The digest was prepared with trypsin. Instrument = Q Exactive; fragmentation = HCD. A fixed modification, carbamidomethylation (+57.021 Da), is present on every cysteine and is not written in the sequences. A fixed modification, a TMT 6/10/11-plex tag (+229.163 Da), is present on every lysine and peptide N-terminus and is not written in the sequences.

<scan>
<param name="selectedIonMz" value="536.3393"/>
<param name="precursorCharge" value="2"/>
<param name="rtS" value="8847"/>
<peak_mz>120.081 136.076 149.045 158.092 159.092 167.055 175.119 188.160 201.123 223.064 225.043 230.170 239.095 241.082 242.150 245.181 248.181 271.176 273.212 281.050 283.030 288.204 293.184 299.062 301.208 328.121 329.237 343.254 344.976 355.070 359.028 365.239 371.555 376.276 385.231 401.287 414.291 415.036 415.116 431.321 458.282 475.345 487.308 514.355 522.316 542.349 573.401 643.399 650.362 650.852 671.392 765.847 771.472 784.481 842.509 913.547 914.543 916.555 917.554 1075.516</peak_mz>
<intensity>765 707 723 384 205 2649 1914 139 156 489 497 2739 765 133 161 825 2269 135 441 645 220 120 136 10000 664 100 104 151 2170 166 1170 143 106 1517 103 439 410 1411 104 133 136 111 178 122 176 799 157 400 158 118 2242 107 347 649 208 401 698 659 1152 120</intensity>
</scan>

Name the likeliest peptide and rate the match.
1. ALQELLR: 98%

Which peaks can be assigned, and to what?
intact tag at 230.170 | b4+ at 671.392 | y1+ at 175.119 | b3+ at 542.349 | b1+ at 301.208 | b5+ at 784.481 | a1+ at 273.212 | y3+ at 401.287 | b2+ at 414.291 | a4+ at 643.399 | y1-NH3+ at 158.092 | y6+ at 771.472 | y2-NH3+ at 271.176 | a3+ at 514.355 | y2+ at 288.204